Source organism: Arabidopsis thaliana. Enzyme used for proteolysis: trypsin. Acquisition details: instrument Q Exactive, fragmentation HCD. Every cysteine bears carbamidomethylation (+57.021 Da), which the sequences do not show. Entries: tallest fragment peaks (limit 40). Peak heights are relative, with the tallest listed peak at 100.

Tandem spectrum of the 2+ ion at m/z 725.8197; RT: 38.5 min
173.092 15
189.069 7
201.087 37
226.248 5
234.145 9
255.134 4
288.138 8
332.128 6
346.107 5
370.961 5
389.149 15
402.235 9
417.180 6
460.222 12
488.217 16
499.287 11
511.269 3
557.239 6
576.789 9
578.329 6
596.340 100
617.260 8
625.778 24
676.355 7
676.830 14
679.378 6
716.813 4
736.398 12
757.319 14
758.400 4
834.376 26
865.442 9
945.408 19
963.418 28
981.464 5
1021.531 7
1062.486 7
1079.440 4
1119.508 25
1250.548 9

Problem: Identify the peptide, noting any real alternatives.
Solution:
1) AEMGVEGT[Phospho]PPPASK (confident)

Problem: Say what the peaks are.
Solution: 173.09 a2+; 189.07 MG internal; 201.09 b2+; 234.15 y2+; 288.14 MGV internal; 332.13 b3+; 389.15 b4+; 402.24 y4+; 417.18 EMGV internal; 460.22 a5+; 488.22 b5+; 499.29 y5+; 511.27 y11-H3PO4++; 576.79 y12-H3PO4++; 578.33 y6-H2O+; 596.34 y6+; 617.26 b6+; 625.78 y12++; 676.83 precursor-H3PO4++; 679.38 y7-H3PO4+; 716.81 precursor-H2O++; 736.40 y8-H3PO4+; 757.32 b8-H3PO4+; 834.38 y8+; 865.44 y9-H3PO4+; 945.41 y9-H2O+; 963.42 y9+; 1021.53 y11-H3PO4+; 1062.49 y10+; 1119.51 y11+; 1250.55 y12+